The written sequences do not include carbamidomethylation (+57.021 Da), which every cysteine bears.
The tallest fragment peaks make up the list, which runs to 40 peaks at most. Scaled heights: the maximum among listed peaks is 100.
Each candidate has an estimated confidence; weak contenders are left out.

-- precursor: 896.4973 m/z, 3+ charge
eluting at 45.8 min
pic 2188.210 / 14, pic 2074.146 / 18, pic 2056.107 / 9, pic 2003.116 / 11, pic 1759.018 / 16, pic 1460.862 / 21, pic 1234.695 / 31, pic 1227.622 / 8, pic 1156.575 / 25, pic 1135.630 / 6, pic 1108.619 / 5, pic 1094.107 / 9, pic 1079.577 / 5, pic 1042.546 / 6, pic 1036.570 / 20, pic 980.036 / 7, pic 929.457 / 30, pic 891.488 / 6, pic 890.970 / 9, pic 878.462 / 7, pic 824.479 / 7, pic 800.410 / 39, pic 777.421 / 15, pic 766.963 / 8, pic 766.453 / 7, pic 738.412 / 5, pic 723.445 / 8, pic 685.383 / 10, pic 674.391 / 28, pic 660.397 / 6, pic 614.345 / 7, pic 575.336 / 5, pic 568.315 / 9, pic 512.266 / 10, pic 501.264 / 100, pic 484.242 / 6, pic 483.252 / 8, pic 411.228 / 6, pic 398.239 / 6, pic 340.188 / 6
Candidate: AKLPEIAPTVDVILANLEDAIPADAK (strong)
Modifications: none | Precursor mass error: -3.4 ppm | Intensity explained: 75% | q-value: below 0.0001 | Organism: Caulobacter vibrioides | Stretches of unproven order: A1-A7, P8-D11, P22-K26
Peak identities: 483.252 = y5-H2O, 484.242 = y5-NH3, 501.264 = y5, 512.266 = int PTVDV, 568.315 = b11++, 614.345 = y6, 674.391 = b13++, 685.383 = y7, 723.445 = b7, 766.453 = b15++, 800.410 = y8, 929.457 = y9, 1042.546 = y10, 1094.107 = b21++, 1135.630 = b11, 1156.575 = y11, 1227.622 = y12, 1234.695 = b12, 1460.862 = b14, 1759.018 = b17, 2003.116 = b19, 2056.107 = b20-H2O, 2074.146 = b20

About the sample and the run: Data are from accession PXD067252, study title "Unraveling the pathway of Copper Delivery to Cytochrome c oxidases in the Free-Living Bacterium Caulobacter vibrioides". Sample: Caulobacter vibrioides NA1000. Recorded for this sample: strain: NA1000; material: whole cells. Proteins were subjected to digestion with trypsin. The spectra were recorded on timsTOF Pro.